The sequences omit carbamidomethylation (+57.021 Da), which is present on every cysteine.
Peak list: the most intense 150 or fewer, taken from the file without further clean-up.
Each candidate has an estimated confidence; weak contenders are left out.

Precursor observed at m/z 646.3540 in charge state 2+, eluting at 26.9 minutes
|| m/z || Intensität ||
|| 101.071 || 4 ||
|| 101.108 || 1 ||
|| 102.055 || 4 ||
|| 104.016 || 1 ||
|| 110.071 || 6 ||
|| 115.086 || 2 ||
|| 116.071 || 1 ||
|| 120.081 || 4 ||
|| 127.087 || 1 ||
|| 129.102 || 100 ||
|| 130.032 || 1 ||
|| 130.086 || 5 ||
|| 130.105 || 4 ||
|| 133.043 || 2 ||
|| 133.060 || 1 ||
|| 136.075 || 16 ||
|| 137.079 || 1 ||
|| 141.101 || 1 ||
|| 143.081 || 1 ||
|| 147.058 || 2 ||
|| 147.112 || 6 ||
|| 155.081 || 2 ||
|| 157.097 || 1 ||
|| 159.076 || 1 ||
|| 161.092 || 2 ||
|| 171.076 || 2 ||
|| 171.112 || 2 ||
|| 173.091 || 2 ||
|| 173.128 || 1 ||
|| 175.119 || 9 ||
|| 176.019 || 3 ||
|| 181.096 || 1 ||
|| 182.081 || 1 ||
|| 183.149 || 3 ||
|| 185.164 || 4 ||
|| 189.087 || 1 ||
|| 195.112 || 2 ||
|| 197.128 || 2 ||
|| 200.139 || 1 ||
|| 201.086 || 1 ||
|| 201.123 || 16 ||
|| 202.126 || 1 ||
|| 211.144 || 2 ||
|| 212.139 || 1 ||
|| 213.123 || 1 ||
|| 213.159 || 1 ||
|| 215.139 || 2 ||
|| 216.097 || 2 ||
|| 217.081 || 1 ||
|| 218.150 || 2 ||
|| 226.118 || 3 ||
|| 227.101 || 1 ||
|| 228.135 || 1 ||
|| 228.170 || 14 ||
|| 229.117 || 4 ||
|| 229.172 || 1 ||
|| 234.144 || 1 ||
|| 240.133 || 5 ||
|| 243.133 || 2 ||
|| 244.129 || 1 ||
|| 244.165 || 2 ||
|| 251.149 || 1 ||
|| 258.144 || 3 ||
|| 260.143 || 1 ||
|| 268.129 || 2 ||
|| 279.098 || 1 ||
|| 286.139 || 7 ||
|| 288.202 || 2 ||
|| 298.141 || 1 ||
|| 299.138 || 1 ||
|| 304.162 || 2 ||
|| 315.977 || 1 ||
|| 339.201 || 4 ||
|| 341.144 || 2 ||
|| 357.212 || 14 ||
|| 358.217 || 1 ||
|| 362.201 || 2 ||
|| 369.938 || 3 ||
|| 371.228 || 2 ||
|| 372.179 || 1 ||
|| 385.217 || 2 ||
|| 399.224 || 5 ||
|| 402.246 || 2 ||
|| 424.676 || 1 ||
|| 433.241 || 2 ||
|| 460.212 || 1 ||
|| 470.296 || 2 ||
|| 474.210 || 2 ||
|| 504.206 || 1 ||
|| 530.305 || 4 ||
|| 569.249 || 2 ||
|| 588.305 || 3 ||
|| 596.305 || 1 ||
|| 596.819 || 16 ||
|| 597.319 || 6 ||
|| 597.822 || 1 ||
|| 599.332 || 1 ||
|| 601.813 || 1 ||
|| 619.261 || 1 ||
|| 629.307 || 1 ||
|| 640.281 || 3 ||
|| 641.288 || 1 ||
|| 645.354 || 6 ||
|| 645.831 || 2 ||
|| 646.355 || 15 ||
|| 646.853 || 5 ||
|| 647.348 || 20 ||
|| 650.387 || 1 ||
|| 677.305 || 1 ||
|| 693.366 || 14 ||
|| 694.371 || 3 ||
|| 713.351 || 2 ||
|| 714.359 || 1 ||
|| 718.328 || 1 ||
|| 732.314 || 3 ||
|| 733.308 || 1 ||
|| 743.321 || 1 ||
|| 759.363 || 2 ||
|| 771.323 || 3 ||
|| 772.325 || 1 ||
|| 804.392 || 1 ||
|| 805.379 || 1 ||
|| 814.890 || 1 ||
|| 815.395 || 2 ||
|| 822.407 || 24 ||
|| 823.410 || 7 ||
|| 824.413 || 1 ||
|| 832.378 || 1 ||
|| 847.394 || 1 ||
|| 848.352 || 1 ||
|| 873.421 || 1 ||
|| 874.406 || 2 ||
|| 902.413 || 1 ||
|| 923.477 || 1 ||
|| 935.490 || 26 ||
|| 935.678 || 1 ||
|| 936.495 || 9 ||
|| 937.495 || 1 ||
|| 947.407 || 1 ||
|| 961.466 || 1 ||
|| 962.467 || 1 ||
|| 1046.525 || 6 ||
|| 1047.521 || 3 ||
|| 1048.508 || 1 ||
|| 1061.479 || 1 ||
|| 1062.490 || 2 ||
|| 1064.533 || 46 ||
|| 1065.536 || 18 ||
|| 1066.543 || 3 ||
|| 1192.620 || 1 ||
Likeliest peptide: VKEIEYQNLR
Conf.: firm
Formula: C57H94N16O18; Monoisotopic mass: 1290.6932 Da; Share of listed intensity explained: 50%; Cleavages seen: 9 of 9
Fragment annotation: imm Q (101.071) | imm K (101.108) | imm E (102.055) | imm Y (136.075) | imm Y 13C (137.079) | y(1) (175.119) | int(NL-28) (200.139) | b(2)-17 (211.144) | int(EI-28) (215.139) | int(NL) (228.135) | b(2) (228.170) | b(2) 13C (229.172) | int(KE-18) (240.133) | int(EI) (243.133) | int(KE) (258.144) | y(2) (288.202) | b(3)-18 (339.201) | b(3) (357.212) | b(3) 13C (358.217) | int(KEI) (371.228) | int(EIE) (372.179) | y(3)-17 (385.217) | y(3) (402.246) | b(4) (470.296) | y(4) (530.305) | y(9)-17^2 (588.305) | y(9)^2 (596.819) | y(9)^2 13C (597.319) | y(9)^2 13C2 (597.822) | b(5) (599.332) | precursor^2 (646.355) | precursor^2 13C (646.853) | y(5) (693.366) | y(5) 13C (694.371) | y(6)-18 (804.392) | y(6)-17 (805.379) | y(6) (822.407) | y(6) 13C (823.410) | y(6) 13C2 (824.413) | y(7) (935.490) | y(7) 13C (936.495) | y(7) 13C2 (937.495) | y(8)-18 (1046.525) | y(8)-18 13C (1047.521) | y(8) (1064.533) | y(8) 13C (1065.536) | y(8) 13C2 (1066.543) | y(9) (1192.620)

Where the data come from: Sample: Homo sapiens. Recorded for this sample: material: ejaculated spermatozoa. Proteins were cut into peptides with trypsin. The technique used to fragment the peptides was HCD.